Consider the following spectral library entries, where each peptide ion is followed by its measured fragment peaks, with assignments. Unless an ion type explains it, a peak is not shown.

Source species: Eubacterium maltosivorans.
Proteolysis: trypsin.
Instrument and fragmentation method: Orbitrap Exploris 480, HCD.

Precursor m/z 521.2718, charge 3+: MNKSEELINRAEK
    104.053/96 = immonium M
    129.102/89 = y1-H2O+
    130.086/29 = y1-NH3+
    147.113/34 = y1+
    229.068/26 = b2-NH3+
    594.813/100 = y10++
    617.331/68 = y5+
    658.863/62 = y11++
    659.360/63 = y11++ M+1
    715.885/63 = y12++
    730.418/47 = y6+
How sure: confident

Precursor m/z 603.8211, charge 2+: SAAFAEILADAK
    120.081/48 = immonium F
    131.081/60 = a2+
    159.076/100 = b2+
    191.118/27 = int. AF-CO
    218.149/24 = y2+
    219.112/21 = int. AF
    230.113/67 = b3+
    314.169/10 = int. AEI
    333.174/16 = y3+
    349.185/10 = a4+
    377.180/11 = b4+
    404.213/30 = y4+
    517.298/29 = y5+
    630.379/33 = y6+
    759.425/43 = y7+
    830.455/79 = y8+
    977.532/42 = y9+
How sure: confident

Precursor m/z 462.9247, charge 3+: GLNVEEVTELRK
    143.118/100 = a2+
    171.114/13 = b2+
    186.124/41 = int. NV-CO
    214.119/22 = int. NV
    416.297/11 = y3+
    493.269/17 = y8-H2O++
    502.278/12 = y8++
    545.344/11 = y4+
    600.320/13 = y10-NH3++
    608.829/15 = y10++
    646.387/43 = y5+
    745.458/21 = y6+
    874.493/22 = y7+
    1003.544/43 = y8+
How sure: confident

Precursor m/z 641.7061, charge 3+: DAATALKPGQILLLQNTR
    159.076/44 = a2+
    173.092/16 = int. AT
    187.071/82 = b2+
    242.187/10 = int. LK
    258.107/38 = b3+
    283.140/20 = int. PGQ
    341.144/17 = b4-H2O+
    359.156/19 = b4+
    390.208/21 = y3+
    412.182/18 = b5-H2O+
    430.191/9 = b5+
    518.266/63 = y4+
    524.788/12 = b11-H2O++
    533.796/10 = b11++
    626.874/12 = y11++
    631.350/100 = y5+
    690.924/23 = y12++
    744.433/99 = y6+
    747.466/11 = y13++
    782.981/16 = y14++
    783.476/18 = y14++ M+1
    833.497/31 = y15++
    857.529/53 = y7+
    953.500/22 = b10+
    970.601/13 = y8+
    1066.578/22 = b11+
    1252.734/88 = y11+
How sure: confident